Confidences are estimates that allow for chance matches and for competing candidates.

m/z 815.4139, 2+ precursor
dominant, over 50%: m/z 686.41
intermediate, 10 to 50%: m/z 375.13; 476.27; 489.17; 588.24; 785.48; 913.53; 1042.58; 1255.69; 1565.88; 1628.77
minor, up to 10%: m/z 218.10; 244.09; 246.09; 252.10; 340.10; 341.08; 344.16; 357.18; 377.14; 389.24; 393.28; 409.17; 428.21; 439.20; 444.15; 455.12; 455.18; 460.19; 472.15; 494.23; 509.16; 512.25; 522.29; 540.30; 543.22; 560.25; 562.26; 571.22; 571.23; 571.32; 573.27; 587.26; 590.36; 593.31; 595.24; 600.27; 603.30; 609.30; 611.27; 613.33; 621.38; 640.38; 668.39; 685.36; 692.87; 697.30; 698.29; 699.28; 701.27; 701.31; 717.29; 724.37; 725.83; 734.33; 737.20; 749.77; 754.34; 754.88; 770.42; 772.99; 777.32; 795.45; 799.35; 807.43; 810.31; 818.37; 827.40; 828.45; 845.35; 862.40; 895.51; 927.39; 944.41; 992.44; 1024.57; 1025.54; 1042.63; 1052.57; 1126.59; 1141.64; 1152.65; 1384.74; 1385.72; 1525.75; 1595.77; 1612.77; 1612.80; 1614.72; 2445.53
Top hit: NMENVEQVPLSLEK
Certainty: 0.99
Modifications: none; Calculated monoisotopic mass: 1628.8080 Da; Share of listed intensity explained: 61%; Backbone bonds with an ion: 9 of 13; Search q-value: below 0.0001; Residues whose order the peaks leave open: N1-M2, P9-L10, L12-K14
Fragment assignments: 218.10 [a2], 244.09 [internal EN], 246.09 [b2], 357.18 [internal VEQ], 375.13 [b3], 389.24 [y3], 472.15 [b4-NH3], 476.27 [y4], 489.17 [b4], 540.30 [internal PLSLE], 560.25 [a5], 571.22 [b5-NH3], 571.32 [y10²⁺], 588.24 [b5], 668.39 [y6-H2O], 686.41 [y6], 692.87 [y12²⁺], 699.28 [b6-H2O], 717.29 [b6], 785.48 [y7], 845.35 [b7], 895.51 [y8-H2O], 913.53 [y8], 927.39 [b8-NH3], 944.41 [b8], 1024.57 [y9-H2O], 1025.54 [y9-NH3], 1042.58 [y9], 1141.64 [y10], 1255.69 [y11], 1384.74 [y12]

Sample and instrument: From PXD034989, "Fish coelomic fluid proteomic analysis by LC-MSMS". The proteins had been digested by trypsin. Recorded on timsTOF Pro.